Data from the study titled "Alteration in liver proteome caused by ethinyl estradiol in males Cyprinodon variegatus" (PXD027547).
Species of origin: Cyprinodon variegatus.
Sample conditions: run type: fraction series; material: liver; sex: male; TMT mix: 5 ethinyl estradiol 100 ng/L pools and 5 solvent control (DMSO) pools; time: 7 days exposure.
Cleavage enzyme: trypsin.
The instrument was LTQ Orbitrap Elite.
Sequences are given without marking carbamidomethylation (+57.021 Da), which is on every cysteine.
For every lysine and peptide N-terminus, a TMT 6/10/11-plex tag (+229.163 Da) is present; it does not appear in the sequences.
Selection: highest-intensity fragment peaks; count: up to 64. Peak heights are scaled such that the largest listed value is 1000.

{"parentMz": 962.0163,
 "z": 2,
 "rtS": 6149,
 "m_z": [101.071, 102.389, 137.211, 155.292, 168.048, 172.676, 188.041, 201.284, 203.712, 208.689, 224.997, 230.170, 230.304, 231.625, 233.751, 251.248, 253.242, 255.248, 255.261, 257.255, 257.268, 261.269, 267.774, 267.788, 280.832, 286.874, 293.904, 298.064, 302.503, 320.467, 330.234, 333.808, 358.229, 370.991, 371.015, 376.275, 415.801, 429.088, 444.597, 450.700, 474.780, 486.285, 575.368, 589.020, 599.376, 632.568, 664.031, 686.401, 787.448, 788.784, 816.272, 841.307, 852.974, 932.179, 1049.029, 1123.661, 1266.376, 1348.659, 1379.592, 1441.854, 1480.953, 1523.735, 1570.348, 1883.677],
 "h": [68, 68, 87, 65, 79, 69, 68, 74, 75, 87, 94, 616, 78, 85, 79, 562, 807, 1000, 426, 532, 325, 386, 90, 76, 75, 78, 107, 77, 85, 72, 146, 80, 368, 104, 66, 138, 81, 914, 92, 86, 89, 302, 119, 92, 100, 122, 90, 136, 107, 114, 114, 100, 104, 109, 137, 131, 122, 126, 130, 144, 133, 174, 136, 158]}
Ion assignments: y1 +K at 376.275 | y3 +AQ at 575.368 | b1 +Q at 358.229 | b2 +Q at 486.285 | b3 +L at 599.376 | b4 +S at 686.401 | b9 at 1348.659 | a1 at 330.234 | immonium Q at 101.071 | tag ion at 230.170
Peptide matches: {"QQLSEEFEQAQK": "highly likely"}
Mods: only the fixed ones
Elemental formula: C78[13C]8H137N19[15N]2O28
Backbone bonds with an ion: 6 of 11
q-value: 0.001
Precursor neutral mass: 1922.018 Da